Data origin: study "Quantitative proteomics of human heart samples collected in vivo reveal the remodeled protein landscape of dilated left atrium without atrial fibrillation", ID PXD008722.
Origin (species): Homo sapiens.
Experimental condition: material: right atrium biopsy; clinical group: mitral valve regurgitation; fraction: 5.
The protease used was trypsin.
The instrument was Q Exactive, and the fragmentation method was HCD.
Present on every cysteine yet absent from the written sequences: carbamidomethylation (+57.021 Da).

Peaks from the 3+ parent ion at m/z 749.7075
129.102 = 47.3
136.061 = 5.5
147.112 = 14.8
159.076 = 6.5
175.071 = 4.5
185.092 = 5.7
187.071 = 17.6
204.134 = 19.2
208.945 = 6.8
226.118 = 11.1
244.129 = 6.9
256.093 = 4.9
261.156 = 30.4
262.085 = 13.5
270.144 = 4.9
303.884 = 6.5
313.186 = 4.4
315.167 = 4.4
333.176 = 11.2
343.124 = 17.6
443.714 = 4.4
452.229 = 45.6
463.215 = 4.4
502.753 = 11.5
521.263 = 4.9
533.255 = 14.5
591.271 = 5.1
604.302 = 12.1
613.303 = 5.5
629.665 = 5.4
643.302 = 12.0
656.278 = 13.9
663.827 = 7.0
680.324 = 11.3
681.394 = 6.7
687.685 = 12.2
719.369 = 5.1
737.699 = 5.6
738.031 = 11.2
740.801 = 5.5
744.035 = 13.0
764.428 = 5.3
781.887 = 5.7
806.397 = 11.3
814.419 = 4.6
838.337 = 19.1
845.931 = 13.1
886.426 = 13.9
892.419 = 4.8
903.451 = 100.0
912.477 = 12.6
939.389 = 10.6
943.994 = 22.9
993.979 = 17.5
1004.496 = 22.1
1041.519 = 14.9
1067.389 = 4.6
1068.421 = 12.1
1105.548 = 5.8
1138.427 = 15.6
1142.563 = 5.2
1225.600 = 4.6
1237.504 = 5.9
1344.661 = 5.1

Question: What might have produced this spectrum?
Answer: ADSSPVKAGVETTTPSKQSN[Deamidated]NK (95%)

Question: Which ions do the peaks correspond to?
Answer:
* 147.112 = y1
* 261.156 = y2
* 463.215 = y4
* 591.271 = y5
* 719.369 = y6
* 806.397 = y7
* 903.451 = y8
* 452.229 = y8++
* 1004.496 = y9
* 502.753 = y9++
* 1105.548 = y10
* 781.887 = y15++
* 845.931 = y16++
* 943.994 = y18++
* 687.685 = y20+++
* 187.071 = b2
* 912.477 = b10
* 1041.519 = b11
* 521.263 = b11++
* 1142.563 = b12
* 1344.661 = b14
* 993.979 = b20++
* 129.102 = y1-H2O
* 244.129 = y2-NH3
* 886.426 = y8-NH3
* 443.714 = y8-NH3++
* 256.093 = b3-H2O
* 343.124 = b4-H2O
* 1225.600 = b13-H2O
* 613.303 = b13-H2O++
* 663.827 = b14-H2O++
* 159.076 = a2
* 744.035 = prec-NH3+++
* 175.071 = internal SS
* 185.092 = internal SP
* 313.186 = internal PSK
* 643.302 = internal PSKQSN[Deamidated]